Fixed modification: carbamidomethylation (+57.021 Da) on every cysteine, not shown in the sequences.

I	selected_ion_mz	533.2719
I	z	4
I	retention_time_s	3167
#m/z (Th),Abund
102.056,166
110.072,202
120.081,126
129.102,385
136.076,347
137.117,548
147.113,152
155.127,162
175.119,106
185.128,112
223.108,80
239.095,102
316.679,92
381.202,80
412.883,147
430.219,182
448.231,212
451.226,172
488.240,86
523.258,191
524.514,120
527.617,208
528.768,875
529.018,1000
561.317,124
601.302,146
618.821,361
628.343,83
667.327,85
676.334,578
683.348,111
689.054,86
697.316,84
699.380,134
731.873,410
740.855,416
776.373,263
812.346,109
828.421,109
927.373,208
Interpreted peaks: 102.06: a_1; 110.07: imm(H); 136.08: imm(Y); 175.12: y_1; 185.13: int IA; 316.68: b_6-H2O 2+; 381.20: b_7-H2O 2+; 412.88: y_10 3+; 448.23: b_4-H2O; 451.23: y_11 3+; 528.77: prec-H2O 4+; 529.02: prec-NH3 4+; 561.32: b_5-H2O; 601.30: y_15 3+; 618.82: y_10 2+; 667.33: y_11-H2O 2+; 676.33: y_11 2+; 740.86: y_12 2+; 776.37: y_13 2+
Best candidate: EAKHIAEDADRKYEEVAR
Match confidence: highly likely, 90%
PTMs: none | Elemental formula: C90H144N28O32 | Mass error: +3.9 ppm | Intensity explained: 60% | Bond coverage: 6 of 17 | Source protein: Tropomyosin alpha-1 chain (TPM1, P09493) | Position in protein: 150-167

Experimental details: Material from Homo sapiens was analysed. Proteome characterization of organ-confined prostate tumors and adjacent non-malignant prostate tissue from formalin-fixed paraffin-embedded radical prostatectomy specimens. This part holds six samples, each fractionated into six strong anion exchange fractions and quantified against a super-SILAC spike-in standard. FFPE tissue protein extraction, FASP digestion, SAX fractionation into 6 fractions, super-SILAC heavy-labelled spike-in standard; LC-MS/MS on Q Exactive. Sample conditions: material: prostate tissue, FFPE radical prostatectomy; extract: whole cell protein extract, FASP digest; method: super-SILAC spike-in, SAX fractionation, Q Exactive. enzyme=trypsin. Fragmentation method: HCD.